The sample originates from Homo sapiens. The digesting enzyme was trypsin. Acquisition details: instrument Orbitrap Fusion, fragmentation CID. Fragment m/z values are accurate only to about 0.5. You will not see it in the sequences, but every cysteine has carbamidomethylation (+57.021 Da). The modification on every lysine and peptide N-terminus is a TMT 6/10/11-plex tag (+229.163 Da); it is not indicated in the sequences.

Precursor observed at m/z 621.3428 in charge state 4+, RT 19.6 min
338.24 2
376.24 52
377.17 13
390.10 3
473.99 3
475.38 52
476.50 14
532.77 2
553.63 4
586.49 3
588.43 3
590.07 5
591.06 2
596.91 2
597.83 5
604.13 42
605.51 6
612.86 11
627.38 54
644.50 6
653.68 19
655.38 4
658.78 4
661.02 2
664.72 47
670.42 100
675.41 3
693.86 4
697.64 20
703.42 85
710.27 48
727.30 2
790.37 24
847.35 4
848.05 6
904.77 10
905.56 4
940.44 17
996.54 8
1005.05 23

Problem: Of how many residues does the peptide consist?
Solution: It has 19 residues.

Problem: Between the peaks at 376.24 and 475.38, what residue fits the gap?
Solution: They sit 99.14 apart, and that matches valine (V) (residue mass 99.07).

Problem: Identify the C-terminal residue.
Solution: Lysine (K).

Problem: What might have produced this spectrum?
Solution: VAAGAQIHQSLLCDNAEVK (prob. 99%)

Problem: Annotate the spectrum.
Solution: 338.24 y(4)++, 376.24 y(1), 377.17 y(1) isotope, 475.38 y(2), 476.50 y(2) isotope, 532.77 y(7)++, 596.91 b(10)++, 604.13 y(3), 653.68 b(11)++, 675.41 y(4), 710.27 b(12)++, 727.30 b(6), 790.37 b(13)++, 847.35 b(14)++, 904.77 b(15)++, 940.44 b(16)++

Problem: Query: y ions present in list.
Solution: y1, y2, y3, y4 and y7.

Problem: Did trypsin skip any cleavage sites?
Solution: No, none.

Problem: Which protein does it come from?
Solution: Translation initiation factor eIF2B subunit epsilon (EIF2B5, Q13144), residues 402 to 420.

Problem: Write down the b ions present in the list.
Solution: b6, b10, b11, b12, b13, b14, b15 and b16.